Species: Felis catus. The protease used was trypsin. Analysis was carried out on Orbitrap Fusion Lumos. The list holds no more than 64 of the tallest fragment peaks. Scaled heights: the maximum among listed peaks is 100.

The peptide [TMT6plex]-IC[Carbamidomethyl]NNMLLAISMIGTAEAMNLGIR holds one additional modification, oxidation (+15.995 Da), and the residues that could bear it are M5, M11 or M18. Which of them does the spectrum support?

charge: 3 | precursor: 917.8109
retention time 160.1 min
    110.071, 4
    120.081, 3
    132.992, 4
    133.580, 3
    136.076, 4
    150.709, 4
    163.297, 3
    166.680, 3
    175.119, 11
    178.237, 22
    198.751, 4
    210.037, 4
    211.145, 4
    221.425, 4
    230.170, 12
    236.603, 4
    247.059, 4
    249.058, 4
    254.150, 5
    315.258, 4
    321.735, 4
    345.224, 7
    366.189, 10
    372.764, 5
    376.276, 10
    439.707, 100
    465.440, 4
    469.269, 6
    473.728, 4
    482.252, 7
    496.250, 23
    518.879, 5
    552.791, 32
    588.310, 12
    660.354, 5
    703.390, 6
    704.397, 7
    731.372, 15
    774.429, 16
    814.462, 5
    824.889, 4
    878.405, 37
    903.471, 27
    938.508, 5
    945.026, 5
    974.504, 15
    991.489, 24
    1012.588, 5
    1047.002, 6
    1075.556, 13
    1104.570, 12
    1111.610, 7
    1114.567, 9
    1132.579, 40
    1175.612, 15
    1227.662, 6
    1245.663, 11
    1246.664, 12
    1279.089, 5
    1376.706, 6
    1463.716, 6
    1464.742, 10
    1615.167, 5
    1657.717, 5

A modification at M5 accounts for b5 at 878.405, b6 at 991.489 and b8 at 1175.612, whereas one at M11 does not. There is a fit between b5 at 878.405, y8 at 903.471 and y11 at 1132.579 and M5, and none between b5 at 878.405, y8 at 903.471 and y11 at 1132.579 and M18. The peptide is [TMT6plex]-IC[Carbamidomethyl]NNM[Oxidation]LLAISMIGTAEAMNLGIR, with the modification on M5.

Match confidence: 0.99
Annotation: y11 1132.58, b5 878.41, y8 903.47, b6 991.49, y7 774.43, b4 731.37, y9 974.50, b8 1175.61, y10 1075.56, y12 M+1 1246.66, cleaved tag 230.17, b7 1104.57, y1 175.12, y12 1245.66, y11-H2O 1114.57, y3 345.22, b8-CH4SO 1111.61, y6 703.39, y13 1376.71, y12-H2O 1227.66, a1 315.26